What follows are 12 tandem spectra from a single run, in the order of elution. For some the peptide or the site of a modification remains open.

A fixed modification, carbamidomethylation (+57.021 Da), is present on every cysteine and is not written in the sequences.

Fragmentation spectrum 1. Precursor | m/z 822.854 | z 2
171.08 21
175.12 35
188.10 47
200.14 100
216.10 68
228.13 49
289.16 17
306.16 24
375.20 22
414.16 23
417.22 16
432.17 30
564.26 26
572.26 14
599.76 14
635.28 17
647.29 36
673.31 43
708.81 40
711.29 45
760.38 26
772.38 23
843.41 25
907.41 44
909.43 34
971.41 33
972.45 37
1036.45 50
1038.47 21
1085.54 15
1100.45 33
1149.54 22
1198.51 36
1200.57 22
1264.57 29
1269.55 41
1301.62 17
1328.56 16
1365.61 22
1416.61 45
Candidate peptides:
- NTTDLEM[Oxidation]IM[Dioxidation]MQNR: likely, 65%
- NTTDLEM[Dioxidation]IMM[Oxidation]QNR: unlikely, 15%
- NTTDLEMIM[Dioxidation]M[Oxidation]QNR: unlikely, 5%
Precursor neutral mass: 1643.693 Da
Annotated peaks for the first candidate: 216.10 = b2, 1036.45 = y8-CH4SO, 188.10 = a2, 711.29 = y5, 907.41 = y7-CH4SO, 175.12 = y1, 971.41 = y7, 1100.45 = y8, 432.17 = b4, 1264.57 = y10-CH4SO, 414.16 = b4-H2O, 1149.54 = y9-CH4SO, 1365.61 = y11-CH4SO, 289.16 = y2, 1328.56 = y10, 417.22 = y3

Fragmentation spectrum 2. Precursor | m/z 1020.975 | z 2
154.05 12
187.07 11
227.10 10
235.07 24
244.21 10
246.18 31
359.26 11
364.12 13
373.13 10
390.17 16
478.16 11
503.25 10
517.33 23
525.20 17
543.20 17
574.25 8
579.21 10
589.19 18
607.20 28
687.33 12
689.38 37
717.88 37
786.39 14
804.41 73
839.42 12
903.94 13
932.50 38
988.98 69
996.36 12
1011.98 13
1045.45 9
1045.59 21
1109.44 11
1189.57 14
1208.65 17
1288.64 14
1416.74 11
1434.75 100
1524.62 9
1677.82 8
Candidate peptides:
- SM[Oxidation]EGGEPEYIKN[Deamidated]GDSALVK: confident, 99%
Monoisotopic mass: 2039.9358 Da; Bond coverage: 12 of 18; Precursor neutral mass: 2039.935 Da
Annotated peaks: 1434.75 = y13, 804.41 = y8, 988.98 = precursor-CH4SO++, 932.50 = y9, 717.88 = y13++, 689.38 = y7, 246.18 = y2, 607.20 = b6, 235.07 = b2, 517.33 = y5, 1045.59 = y10, 589.19 = b6-H2O, 1208.65 = y11, 543.20 = b6-CH4SO, 390.17 = int. PEY, 786.39 = y8-H2O, 364.12 = b3, 1011.98 = precursor-H2O++, 903.94 = y17++, 996.36 = b9, 839.42 = y16++, 1109.44 = b10, 187.07 = int. EG, 359.26 = y3, 1416.74 = y13-H2O, 478.16 = b5, 579.21 = a6, 227.10 = int. EP, 373.13 = int. EGGE, 503.25 = int. PEYI, 1045.45 = b10-CH4SO, 1524.62 = b14, 1677.82 = y16

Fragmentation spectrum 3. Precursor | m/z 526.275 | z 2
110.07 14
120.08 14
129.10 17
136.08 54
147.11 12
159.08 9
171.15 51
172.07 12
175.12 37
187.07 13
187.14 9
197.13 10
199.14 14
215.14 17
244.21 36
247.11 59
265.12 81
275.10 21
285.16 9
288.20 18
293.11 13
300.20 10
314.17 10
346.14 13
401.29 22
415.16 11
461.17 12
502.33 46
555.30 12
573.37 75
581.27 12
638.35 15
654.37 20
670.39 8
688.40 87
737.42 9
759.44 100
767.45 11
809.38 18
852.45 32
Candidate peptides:
- EYAN[Deamidated]ATLLR: confident, 99%
Monoisotopic mass: 1050.5346 Da; Bond coverage: 7 of 8; Protein: fructose-bisphosphate aldolase (EHI_098570, C4LXD7); Protein's organism: Entamoeba histolytica; Precursor neutral mass: 1050.535 Da
Annotated peaks: 759.44 = y7, 688.40 = y6, 265.12 = a2, 573.37 = y5, 136.08 = immonium Y, 502.33 = y4, 175.12 = y1, 401.29 = y3, 275.10 = b2-H2O, 288.20 = y2, 215.14 = int. TL, 187.07 = int. AN[Deamidated], 293.11 = b2, 346.14 = b3-H2O, 461.17 = b4-H2O, 197.13 = int. TL-H2O, 187.14 = int. TL-CO, 159.08 = int. AN[Deamidated]-CO, 670.39 = y6-H2O

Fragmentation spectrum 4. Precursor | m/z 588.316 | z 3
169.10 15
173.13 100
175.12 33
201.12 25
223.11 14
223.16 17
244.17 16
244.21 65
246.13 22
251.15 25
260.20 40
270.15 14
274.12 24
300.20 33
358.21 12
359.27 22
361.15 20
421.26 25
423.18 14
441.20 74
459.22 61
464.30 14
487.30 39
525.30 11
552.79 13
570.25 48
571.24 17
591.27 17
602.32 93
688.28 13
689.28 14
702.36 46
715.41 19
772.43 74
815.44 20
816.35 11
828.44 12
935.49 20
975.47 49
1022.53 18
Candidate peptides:
- TEKPATLSYGIN[Deamidated]NVVR: probable, 90%
Monoisotopic mass: 1761.9261 Da; Bond coverage: 7 of 15; Precursor neutral mass: 1761.926 Da
Annotated peaks: 602.32 = y5, 772.43 = y7, 487.30 = y4, 175.12 = y1, 935.49 = y8, 715.41 = y6, 1022.53 = y9, 270.15 = int. PAT, 358.21 = y6++, 828.44 = b8

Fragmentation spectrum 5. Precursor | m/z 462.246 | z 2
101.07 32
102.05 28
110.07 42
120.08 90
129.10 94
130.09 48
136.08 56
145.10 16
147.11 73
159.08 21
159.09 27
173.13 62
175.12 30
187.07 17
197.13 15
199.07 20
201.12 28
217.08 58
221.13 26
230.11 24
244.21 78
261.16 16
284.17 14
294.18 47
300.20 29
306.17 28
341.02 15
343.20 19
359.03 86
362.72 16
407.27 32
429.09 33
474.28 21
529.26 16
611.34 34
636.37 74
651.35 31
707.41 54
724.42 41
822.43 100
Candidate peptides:
- TN[Deamidated]ATQLFK: confident, 99%
Monoisotopic mass: 922.4760 Da; Bond coverage: 6 of 7; Precursor neutral mass: 922.477 Da
Annotated peaks: 822.43 = y7, 129.10 = y1-H2O, 120.08 = immonium F, 636.37 = y5, 147.11 = y1, 217.08 = b2, 707.41 = y6, 130.09 = y1-NH3, 294.18 = y2, 407.27 = y3, 101.07 = immonium Q, 199.07 = b2-H2O, 343.20 = int. TQL

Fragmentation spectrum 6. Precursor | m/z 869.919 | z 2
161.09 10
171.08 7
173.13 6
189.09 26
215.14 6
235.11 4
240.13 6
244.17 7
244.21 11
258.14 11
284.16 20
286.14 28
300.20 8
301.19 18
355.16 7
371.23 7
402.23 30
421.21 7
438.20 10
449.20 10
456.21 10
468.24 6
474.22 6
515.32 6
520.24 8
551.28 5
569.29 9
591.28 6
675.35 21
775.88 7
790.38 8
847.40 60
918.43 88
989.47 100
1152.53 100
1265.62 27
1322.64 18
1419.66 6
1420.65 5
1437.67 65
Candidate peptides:
- TSIN[Deamidated]GLYAAGDCITGPK: confident, 99%
Monoisotopic mass: 1737.8244 Da; Bond coverage: 14 of 16; Protein: Glutamate synthase beta subunit, putative (EHI_110520, C4LUA1); Protein's organism: Entamoeba histolytica; Precursor neutral mass: 1737.823 Da
Annotated peaks: 989.47 = y10, 1152.53 = y11, 918.43 = y9, 1437.67 = y14, 847.40 = y8, 402.23 = y4, 286.14 = int. IN[Deamidated]G, 1265.62 = y12, 189.09 = b2, 675.35 = y6, 284.16 = b3-H2O, 1322.64 = y13, 301.19 = y3, 161.09 = a2, 456.21 = b5-H2O, 449.20 = int. N[Deamidated]GLY, 569.29 = b6-H2O, 790.38 = y7, 171.08 = b2-H2O, 775.88 = y15++, 244.17 = y2, 515.32 = y5, 215.14 = int. IT, 474.22 = b5, 1419.66 = y14-H2O, 1420.65 = b14-H2O, 235.11 = int. YA

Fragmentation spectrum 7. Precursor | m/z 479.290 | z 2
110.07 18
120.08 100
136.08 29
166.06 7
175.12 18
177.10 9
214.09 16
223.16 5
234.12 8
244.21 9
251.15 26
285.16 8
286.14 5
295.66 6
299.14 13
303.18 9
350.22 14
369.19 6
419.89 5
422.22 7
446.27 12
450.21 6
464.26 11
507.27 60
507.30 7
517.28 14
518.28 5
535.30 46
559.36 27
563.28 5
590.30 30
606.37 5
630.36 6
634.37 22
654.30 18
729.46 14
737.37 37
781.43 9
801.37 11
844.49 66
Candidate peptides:
- IN[Deamidated]GILAISR: confident, 99%
Monoisotopic mass: 956.5655 Da; Bond coverage: 6 of 8; Precursor neutral mass: 956.565 Da
Annotated peaks: 844.49 = y8, 559.36 = y5, 175.12 = y1, 729.46 = y7, 446.27 = y4, 286.14 = b3

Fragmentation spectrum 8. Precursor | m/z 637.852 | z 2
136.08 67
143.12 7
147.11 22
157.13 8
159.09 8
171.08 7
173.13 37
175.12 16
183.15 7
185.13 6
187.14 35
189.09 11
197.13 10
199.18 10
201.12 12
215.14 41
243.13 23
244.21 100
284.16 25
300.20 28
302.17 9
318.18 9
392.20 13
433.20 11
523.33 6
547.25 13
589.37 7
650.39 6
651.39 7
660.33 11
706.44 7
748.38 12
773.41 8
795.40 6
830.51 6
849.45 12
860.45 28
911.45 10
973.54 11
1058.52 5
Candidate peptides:
- STLLSIINN[Deamidated]GNK: probable, 95%
Monoisotopic mass: 1273.6878 Da; Bond coverage: 9 of 11; Precursor neutral mass: 1273.689 Da
Annotated peaks: 860.45 = y8, 284.16 = b3-H2O, 147.11 = y1, 547.25 = y5, 660.33 = y6, 433.20 = y4, 189.09 = b2, 973.54 = y9, 318.18 = y3, 302.17 = b3, 773.41 = y7, 171.08 = b2-H2O

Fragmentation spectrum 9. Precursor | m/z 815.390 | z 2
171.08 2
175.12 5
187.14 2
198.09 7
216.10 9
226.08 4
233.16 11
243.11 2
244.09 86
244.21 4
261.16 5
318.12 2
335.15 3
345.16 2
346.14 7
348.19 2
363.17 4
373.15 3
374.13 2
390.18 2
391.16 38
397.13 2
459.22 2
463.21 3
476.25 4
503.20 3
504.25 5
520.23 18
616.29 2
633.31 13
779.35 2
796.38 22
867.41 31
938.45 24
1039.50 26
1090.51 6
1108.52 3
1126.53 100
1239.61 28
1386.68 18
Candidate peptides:
- N[Deamidated]QFISTAAYLGQCR: probable, 95%
- NQ[Deamidated]FISTAAYLGQCR: unlikely, 5%
Monoisotopic mass: 1628.7617 Da; Bond coverage: 12 of 13; Precursor neutral mass: 1628.765 Da
Annotated peaks for the first candidate: 1126.53 = y10, 244.09 = b2, 391.16 = b3, 867.41 = y7, 1239.61 = y11, 1039.50 = y9, 938.45 = y8, 796.38 = y6, 520.23 = y4, 1386.68 = y12, 633.31 = y5, 233.16 = int. FI-CO, 216.10 = a2, 175.12 = y1, 261.16 = int. FI, 504.25 = b4, 226.08 = b2-H2O, 476.25 = a4, 363.17 = a3, 373.15 = b3-H2O, 335.15 = y2, 1108.52 = y10-H2O, 503.20 = y4-NH3, 463.21 = y3, 318.12 = y2-NH3, 348.19 = int. FIS, 374.13 = b3-NH3, 616.29 = y5-NH3, 779.35 = y6-NH3

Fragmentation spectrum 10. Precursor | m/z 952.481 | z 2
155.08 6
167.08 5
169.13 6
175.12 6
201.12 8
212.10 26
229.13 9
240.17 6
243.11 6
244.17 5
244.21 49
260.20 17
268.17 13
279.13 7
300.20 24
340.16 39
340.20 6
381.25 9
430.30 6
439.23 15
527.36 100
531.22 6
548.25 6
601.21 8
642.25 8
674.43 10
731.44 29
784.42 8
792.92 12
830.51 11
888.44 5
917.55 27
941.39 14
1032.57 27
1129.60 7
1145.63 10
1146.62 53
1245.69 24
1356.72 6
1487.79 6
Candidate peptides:
- GDFPNQVNN[Deamidated]SVGFPGILK: confident, 98%
Monoisotopic mass: 1902.9476 Da; Bond coverage: 13 of 17; Precursor neutral mass: 1902.947 Da
Annotated peaks: 527.36 = y5, 1146.62 = y11, 340.16 = int. PNQ, 731.44 = y7, 917.55 = y9, 1032.57 = y10, 212.10 = int. PN, 1245.69 = y12, 260.20 = y2, 439.23 = int. PNQV, 268.17 = int. PGI, 792.92 = y15++, 830.51 = y8, 674.43 = y6, 381.25 = int. PGIL, 642.25 = b6-NH3, 784.42 = y15-NH3++, 1129.60 = y11-NH3, 531.22 = b5, 1356.72 = y13-NH3, 155.08 = int. PG, 430.30 = y4, 1487.79 = y14, 243.11 = int. NQ

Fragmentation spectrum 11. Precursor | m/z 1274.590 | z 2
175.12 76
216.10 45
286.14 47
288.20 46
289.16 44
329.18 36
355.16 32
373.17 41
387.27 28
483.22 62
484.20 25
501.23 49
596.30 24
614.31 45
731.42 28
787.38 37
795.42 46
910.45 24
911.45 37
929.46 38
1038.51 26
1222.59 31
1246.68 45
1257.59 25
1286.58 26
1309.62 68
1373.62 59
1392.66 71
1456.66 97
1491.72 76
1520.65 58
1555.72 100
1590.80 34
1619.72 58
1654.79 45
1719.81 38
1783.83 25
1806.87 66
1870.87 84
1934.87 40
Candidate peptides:
- GDLSQISEVVMSTM[Dioxidation]QDNFM[Oxidation]VIR: likely, 65%
- GDLSQISEVVM[Dioxidation]STMQDNFM[Oxidation]VIR: unlikely, 25%
Protein: Unconventional myosin IB (EHI_110810, C4LUC7); Protein's organism: Entamoeba histolytica; Precursor neutral mass: 2547.165 Da
Annotated peaks for the first candidate: 1555.72 = y13-CH4SO, 1456.66 = y12-CH4SO, 1870.87 = y16-CH4SO, 175.12 = y1, 483.22 = b5-H2O, 1619.72 = y13, 1520.65 = y12, 501.23 = b5, 286.14 = b3, 795.42 = y6, 288.20 = y2, 216.10 = int. SQ, 1654.79 = y14-CH4SO, 614.31 = b6, 373.17 = b4, 1934.87 = y16, 929.46 = b9, 911.45 = b9-H2O, 329.18 = int. LSQ, 355.16 = b4-H2O, 387.27 = y3, 731.42 = y6-CH4SO, 1038.51 = y8, 1783.83 = y15-CH4SO, 484.20 = b5-NH3, 596.30 = b6-H2O, 910.45 = y7

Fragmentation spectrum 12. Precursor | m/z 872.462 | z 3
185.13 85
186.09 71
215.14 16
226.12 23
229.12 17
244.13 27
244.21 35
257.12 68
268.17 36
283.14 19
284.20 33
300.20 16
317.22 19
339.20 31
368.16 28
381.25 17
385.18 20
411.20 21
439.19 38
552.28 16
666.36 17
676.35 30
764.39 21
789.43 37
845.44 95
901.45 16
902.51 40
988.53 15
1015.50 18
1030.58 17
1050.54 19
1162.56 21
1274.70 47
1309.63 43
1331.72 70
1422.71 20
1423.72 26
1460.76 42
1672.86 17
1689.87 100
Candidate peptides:
- ANAAGALAATLPGLIFFNHGQFDGLK selected as M+1: probable, 90%
Monoisotopic mass: 2613.3704 Da; Bond coverage: 11 of 25; Protein: Alpha-amylase family protein (EHI_023360, C4LUP7); Protein's organism: Entamoeba histolytica; Precursor neutral mass: 2614.364 Da (M+1 peak)
Annotated peaks: 1689.87 = y15, 845.44 = y15++, 185.13 = int. AL, 186.09 = b2, 257.12 = b3, 1309.63 = y11, 439.19 = b6-NH3, 268.17 = int. LPG, 284.20 = int. GLI, 368.16 = b5-NH3, 244.13 = int. AAT, 1423.72 = y12 13C, 226.12 = int. AAT-H2O, 764.39 = y7, 1162.56 = y10, 1422.71 = y12, 385.18 = b5, 317.22 = y3, 1015.50 = y9, 1672.86 = y15-NH3, 381.25 = int. LPGL, 552.28 = b7-NH3, 901.45 = y8, 215.14 = int. TL

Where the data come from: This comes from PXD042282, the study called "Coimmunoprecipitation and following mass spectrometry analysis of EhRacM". Organism: Entamoeba histolytica HM-1:IMSS. DSP crosslinking, anti-HA agarose immunoprecipitation, HA-peptide elution; SP3 cleanup, reduction/alkylation, on-bead trypsin digestion; nanoLC C18 reverse-phase, Orbitrap Fusion Lumos DDA with HCD; Mascot/Scaffold search. Digestion was done with trypsin. The instrument in this experiment was Orbitrap Fusion Lumos.